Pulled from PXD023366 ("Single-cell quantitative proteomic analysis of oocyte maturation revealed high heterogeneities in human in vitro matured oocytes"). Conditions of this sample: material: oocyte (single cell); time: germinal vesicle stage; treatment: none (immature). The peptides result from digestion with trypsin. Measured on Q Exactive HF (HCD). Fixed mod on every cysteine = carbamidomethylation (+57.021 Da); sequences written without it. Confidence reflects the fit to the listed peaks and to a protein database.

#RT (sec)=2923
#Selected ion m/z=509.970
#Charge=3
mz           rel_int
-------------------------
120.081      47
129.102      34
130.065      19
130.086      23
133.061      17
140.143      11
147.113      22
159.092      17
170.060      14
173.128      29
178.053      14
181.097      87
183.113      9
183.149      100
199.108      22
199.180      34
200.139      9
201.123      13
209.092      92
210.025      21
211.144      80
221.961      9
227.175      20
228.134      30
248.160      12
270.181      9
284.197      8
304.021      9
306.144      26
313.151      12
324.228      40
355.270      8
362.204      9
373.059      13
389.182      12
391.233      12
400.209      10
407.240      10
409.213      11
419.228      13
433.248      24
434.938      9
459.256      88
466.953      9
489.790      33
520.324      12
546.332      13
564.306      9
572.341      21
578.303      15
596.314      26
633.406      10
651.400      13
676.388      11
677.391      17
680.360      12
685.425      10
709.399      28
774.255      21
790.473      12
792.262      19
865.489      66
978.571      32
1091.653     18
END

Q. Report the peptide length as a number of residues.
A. The peptide has 14 residues.

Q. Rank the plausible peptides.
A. EPPLLLGVLHPNTK, probability 0.99

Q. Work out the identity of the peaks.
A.
b2-H2O	209.09
y4	459.26
y8	865.49
internal PLL	324.23
y1-H2O	129.10
y9^2	489.79
y9	978.57
y6	709.40
y5	596.31
b3-H2O	306.14
y8^2	433.25
y1-NH3	130.09
a2	199.11
y1	147.11
y10	1091.65
y5-H2O	578.30
y10^2	546.33
b4-H2O	419.23
y12^2	651.40
internal PNT	313.15
y2	248.16
internal GVLH	407.24
y13^3	466.95
internal LGV	270.18
y3	362.20
internal LLG	284.20